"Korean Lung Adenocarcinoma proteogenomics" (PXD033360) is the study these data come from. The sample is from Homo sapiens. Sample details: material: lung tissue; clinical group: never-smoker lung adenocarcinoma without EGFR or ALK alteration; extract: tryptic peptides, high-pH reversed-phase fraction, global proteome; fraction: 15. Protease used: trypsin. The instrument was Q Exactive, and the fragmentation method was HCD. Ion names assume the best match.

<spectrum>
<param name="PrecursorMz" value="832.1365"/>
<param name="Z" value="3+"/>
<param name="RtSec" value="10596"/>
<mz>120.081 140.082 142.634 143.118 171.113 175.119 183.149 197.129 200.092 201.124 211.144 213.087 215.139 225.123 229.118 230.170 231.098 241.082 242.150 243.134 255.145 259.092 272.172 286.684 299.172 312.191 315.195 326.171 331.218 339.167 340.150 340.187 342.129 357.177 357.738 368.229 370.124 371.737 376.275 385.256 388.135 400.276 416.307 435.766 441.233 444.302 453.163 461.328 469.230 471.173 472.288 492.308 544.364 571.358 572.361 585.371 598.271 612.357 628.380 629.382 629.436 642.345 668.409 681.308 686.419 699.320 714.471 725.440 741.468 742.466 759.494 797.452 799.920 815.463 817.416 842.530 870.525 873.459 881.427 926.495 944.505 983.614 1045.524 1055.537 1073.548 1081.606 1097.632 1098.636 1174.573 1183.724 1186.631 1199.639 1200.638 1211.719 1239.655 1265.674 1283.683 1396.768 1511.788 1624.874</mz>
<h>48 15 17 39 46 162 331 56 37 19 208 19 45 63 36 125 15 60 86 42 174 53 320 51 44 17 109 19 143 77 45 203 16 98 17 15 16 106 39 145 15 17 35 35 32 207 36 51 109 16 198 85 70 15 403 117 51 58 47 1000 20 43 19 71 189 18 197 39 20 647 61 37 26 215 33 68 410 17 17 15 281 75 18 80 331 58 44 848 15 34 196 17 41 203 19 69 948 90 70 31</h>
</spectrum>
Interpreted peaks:
m/z 175.119: y1
m/z 272.172: y2
m/z 385.256: y3
m/z 472.288: y4
m/z 585.371: y5
m/z 686.419: y6
m/z 815.463: y7
m/z 944.505: y8
m/z 1073.548: y9
m/z 1186.631: y10
m/z 1283.683: y11
m/z 642.345: y11^2
m/z 1396.768: y12
m/z 1511.788: y13
m/z 1624.874: y14
m/z 331.218: b1
m/z 444.302: b2
m/z 572.361: b3
m/z 629.382: b4
m/z 742.466: b5
m/z 870.525: b6
m/z 983.614: b7
m/z 1098.636: b8
m/z 1211.719: b9
m/z 255.145: y2-17
m/z 368.229: y3-17
m/z 668.409: y6-18
m/z 797.452: y7-18
m/z 926.495: y8-18
m/z 1055.537: y9-18
m/z 1265.674: y11-18
m/z 612.357: b4-17
m/z 725.440: b5-17
m/z 1081.606: b8-17
m/z 416.307: a2
m/z 544.364: a3
m/z 714.471: a5
m/z 842.530: a6
m/z 1183.724: a9
m/z 143.118: internal-GL-28
m/z 171.113: internal-GL
m/z 183.149: internal-LP-28
m/z 197.129: internal-TL-18
m/z 201.124: internal-LS
m/z 211.144: internal-LP
m/z 213.087: internal-ET-18
m/z 215.139: internal-TL
m/z 225.123: internal-LE-18
m/z 229.118: internal-LD
m/z 231.098: internal-ET
m/z 241.082: internal-EE-18
m/z 242.150: internal-LQ
m/z 243.134: internal-LE
m/z 259.092: internal-EE
m/z 299.172: internal-LQG
m/z 326.171: internal-DLP
m/z 340.187: internal-PLE
m/z 357.177: internal-QLD
m/z 370.124: internal-EEE-18
m/z 388.135: internal-EEE
m/z 469.230: internal-PLEE
m/z 598.271: internal-PLEEE
m/z 699.320: internal-PLEEET
m/z 230.170: cleaved tag
Putative peptide: [TMT6plex]-TLQGLQLDLPLEEETLSLPR (almost certain, 99%)
Mods: a TMT 6/10/11-plex tag on the N-terminus | Theoretical neutral mass: 2493.3893 Da | Precursor mass error: -0.7 ppm | Backbone bonds with an ion: 19 of 19 | Taxon: Homo sapiens | Stretches of unproven order: none